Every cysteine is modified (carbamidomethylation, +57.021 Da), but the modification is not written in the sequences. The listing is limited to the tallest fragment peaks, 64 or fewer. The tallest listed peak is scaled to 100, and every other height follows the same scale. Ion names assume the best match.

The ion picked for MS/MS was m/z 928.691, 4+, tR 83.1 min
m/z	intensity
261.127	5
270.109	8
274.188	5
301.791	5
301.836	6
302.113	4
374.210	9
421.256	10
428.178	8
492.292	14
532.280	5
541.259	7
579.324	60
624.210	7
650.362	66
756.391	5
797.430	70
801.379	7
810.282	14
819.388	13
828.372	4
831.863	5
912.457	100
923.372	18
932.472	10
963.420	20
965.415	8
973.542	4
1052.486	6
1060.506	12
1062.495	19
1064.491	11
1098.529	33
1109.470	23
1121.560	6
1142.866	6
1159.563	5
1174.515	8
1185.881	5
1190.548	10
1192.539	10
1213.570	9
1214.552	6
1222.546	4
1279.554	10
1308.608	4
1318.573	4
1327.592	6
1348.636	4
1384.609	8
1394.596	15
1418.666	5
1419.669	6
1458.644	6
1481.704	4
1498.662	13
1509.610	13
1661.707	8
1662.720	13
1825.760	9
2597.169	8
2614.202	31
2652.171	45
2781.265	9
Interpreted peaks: y8 = 912.46 | y7 = 797.43 | y6 = 650.36 | y5 = 579.32 | y23 = 2652.17 | y9 = 1098.53 | b24 = 2614.20 | y4 = 492.29 | y13 = 1498.66 | y14 isotope = 1662.72 | b8 = 819.39 | b9 = 932.47 | y3 = 421.26 | y10 = 1213.57 | LM(ox)I internal = 374.21 | b3-H2O = 270.11 | y14 = 1661.71 | y12 = 1384.61 | b5-H2O = 428.18 | b24-NH3 = 2597.17 | b8-H2O = 801.38 | b6-H2O = 541.26 | y11 = 1327.59 | LM(ox) internal = 261.13 | y2 = 274.19 | DW internal = 302.11
Leading candidate: GTESALM(ox)IIKPTADDAEKYYNGNDWDFASAFVR
P(correct): 99%
Chemical formula: C165H243N41O55S | Monoisotopic mass: 3710.7199 Da | Matched intensity: 64% | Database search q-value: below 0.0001 | From protein: 5-oxoprolinase (SMACR_03136, A0A8S8ZXX1) | Order not shown by the fragments: G1-I8, P11-Y19, V32-R33

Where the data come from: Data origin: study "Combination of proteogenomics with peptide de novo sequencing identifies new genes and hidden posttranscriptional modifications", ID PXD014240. In terms of species, the sample is from Sordaria macrospora. Conditions of this sample: strain: R19027 (wild type); genotype: wild type; genome: PRJNA391581; material: mycelium; time: 7 days; medium: BMM liquid medium; method: trypsin digestion, pH 8. Cleavage enzyme: trypsin.